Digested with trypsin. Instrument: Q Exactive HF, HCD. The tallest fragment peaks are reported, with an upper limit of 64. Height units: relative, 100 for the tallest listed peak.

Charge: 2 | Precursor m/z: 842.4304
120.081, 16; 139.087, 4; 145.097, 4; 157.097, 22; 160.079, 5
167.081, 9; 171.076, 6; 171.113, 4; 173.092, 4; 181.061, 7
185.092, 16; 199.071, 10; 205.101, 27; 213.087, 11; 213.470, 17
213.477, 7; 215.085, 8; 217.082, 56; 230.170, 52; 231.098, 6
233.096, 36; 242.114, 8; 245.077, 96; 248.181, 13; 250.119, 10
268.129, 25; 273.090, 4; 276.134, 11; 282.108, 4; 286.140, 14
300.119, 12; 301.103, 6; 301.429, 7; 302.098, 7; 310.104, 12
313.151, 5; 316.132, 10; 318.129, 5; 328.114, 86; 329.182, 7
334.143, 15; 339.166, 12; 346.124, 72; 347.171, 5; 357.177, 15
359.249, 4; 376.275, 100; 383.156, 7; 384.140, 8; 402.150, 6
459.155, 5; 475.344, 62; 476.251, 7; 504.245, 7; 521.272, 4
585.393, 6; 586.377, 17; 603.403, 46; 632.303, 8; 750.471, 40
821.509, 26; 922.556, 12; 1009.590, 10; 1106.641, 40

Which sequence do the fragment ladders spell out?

Precursor neutral mass is 1682.846 Da (m/z 842.4304, charge state 2+).

Series: y; read from: C-terminus; start: water plus a proton (19.018):
y1 376.275: +357.257 = K(+229.16)
y2 475.344: +99.069 = V
y3 603.403: +128.059 = Q
y4 750.471: +147.068 = F
y5 821.509: +71.038 = A
y6 922.556: +101.047 = T
y7 1009.590: +87.034 = S
y8 1106.641: +97.051 = P
From the last y ion to the intact peptide (MH+): 577.21 = a gap that this step does not resolve

b ions, from the N-terminus, starting at a proton (1.007):
b2 245.077: +244.070 = a gap consistent with D + E, or M(+15.99) + P
b3 346.124: +101.047 = T

Between the cleavages of b 346.124 and y 1106.641, by the precursor mass: 232.10 = a gap consistent with M + T

Putting the steps together: [gap 244.070]T[gap 232.10]PSTAFQVK[+229.1629]. This is not a full sequence.

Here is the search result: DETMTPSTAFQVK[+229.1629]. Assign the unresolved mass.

DE weighs 244.070, for the gap of 244.070.
MT weighs 232.088, for the gap of 232.10.
Peptide mass: 1682.839 Da (calculated).

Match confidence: confident
Annotated peaks: 376.275 -> y1 | 245.077 -> b2 | 328.114 -> b3-H2O | 346.124 -> b3 | 475.344 -> y2 | 217.082 -> a2 | 230.170 -> whole tag | 603.403 -> y3 | 1106.641 -> y8 | 750.471 -> y4 | 233.096 -> int TM | 205.101 -> int TM-CO | 821.509 -> y5 | 268.129 -> int TPS-H2O | 157.097 -> int PS-CO | 586.377 -> y3-NH3 | 120.081 -> imm(F) | 185.092 -> int PS | 357.177 -> int PSTA | 334.143 -> int TMT | 286.140 -> int TPS | 922.556 -> y6 | 213.087 -> int ET-H2O | 276.134 -> int FQ | 316.132 -> int TMT-H2O | 1009.590 -> y7 | 167.081 -> int PS-H2O | 632.303 -> int PSTAFQ | 215.085 -> int TM-H2O | 504.245 -> int PSTAF | 585.393 -> y3-H2O | 231.098 -> int ET | 347.171 -> int AFQ | 318.129 -> a3 | 459.155 -> b4-H2O | 145.097 -> int TA-CO | 173.092 -> int TA | 359.249 -> y1-NH3